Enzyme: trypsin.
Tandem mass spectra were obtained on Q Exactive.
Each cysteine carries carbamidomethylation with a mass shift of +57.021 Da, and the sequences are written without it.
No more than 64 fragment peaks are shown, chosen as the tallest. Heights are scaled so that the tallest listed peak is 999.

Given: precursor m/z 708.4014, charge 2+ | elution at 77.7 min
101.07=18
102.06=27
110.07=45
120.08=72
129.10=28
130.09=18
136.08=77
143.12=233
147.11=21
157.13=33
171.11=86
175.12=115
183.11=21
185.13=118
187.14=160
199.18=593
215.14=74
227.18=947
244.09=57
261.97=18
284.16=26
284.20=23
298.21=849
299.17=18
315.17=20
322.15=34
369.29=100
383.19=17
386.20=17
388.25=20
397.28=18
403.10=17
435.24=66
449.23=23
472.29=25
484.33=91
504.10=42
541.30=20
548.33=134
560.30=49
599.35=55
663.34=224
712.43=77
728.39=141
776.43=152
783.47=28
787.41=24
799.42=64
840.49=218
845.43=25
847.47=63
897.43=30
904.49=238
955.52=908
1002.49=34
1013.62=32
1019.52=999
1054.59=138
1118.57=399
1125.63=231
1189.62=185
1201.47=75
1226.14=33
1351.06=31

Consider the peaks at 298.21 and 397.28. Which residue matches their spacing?
Gap of 99.07 observed, consistent with residue mass 99.07 for valine (V).

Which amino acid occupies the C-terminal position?
Arginine, i.e. R.

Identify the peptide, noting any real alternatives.
LLAVN[Deamidated]GAIDLIM[Oxidation]R
Certainty: very high

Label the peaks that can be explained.
ion	m/z
y1	175.12
y2	322.15
y3	435.24
y4	548.33
y5	663.34
y6	776.43
y7	847.47
y8	904.49
y9	1019.52
y10	1118.57
y11	1189.62
b2	227.18
b3	298.21
b4	397.28
y4-64	484.33
y5-64	599.35
y6-64	712.43
y7-64	783.47
y8-64	840.49
y9-64	955.52
y9-17	1002.49
y10-64	1054.59
y11-64	1125.63
a2	199.18
a4	369.29
int AV-28	143.12
int LA-28	157.13
int AV	171.11
int LA	185.13
int N[Deamidated]GA	244.09
int LAV	284.20

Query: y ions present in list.
y1, y2, y3, y4, y5, y6, y7, y8, y9, y10 and y11.

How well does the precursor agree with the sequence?
+2.0 ppm, based on a calculated m/z of 708.4000.

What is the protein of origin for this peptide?
GH16267p (Dmel\CG17349, Q9VIX9), residues 126 to 138.